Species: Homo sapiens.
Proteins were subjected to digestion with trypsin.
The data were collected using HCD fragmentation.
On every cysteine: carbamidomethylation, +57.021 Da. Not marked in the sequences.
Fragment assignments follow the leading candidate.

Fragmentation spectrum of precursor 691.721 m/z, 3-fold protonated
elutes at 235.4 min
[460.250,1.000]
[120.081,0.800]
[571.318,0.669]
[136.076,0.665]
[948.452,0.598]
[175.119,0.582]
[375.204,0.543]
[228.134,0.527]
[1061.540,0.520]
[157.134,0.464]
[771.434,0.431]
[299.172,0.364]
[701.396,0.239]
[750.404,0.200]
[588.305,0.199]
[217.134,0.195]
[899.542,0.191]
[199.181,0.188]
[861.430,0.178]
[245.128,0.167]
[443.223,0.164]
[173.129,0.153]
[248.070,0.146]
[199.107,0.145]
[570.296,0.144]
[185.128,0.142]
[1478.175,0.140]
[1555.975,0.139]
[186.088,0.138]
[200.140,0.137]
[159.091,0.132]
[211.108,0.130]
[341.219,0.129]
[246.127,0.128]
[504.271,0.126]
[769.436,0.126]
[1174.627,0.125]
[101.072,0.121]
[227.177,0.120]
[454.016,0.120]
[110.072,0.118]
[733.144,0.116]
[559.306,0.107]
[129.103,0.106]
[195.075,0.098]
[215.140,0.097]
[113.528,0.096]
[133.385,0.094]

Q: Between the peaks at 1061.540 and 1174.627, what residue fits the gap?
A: For a gap of 113.087, the match is leucine or isoleucine (L/I), with residue mass 113.084.

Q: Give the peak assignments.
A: 175.119 = y1 +R | 460.250 = y4 +PTS | 588.305 = y5 +Q | 701.396 = y6 +I | 861.430 = y7 +C | 948.452 = y8 +S | 1061.540 = y9 +L | 1174.627 = y10 +I | 228.134 = b2 +LN | 375.204 = b3 +F | 899.542 = b8 | 245.128 = y2-17 | 443.223 = y4-17 | 570.296 = y5-18 | 211.108 = b2-17 | 769.436 = b7-17 | 200.140 = a2 | 157.134 = internal LA-28 | 185.128 = internal LA | 186.088 = internal AN | 199.107 = internal PT | 199.181 = internal IL-28 | 227.177 = internal IL | 248.070 = internal SC | 299.172 = internal LAN | 341.219 = internal NII | 101.072 = immonium Q | 120.081 = immonium F

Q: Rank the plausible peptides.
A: LNFILANIILSCIQPTSR
ID confidence: 99%

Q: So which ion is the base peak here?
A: m/z 460.250 is labelled y4, which refers to the last 4 residues (PTSR), charge 1+.

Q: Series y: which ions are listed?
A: y1, y4, y5, y6, y7, y8, y9 and y10.

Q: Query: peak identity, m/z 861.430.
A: mz=861.430; ion=y7; description=the last 7 residues (CIQPTSR), charge 1+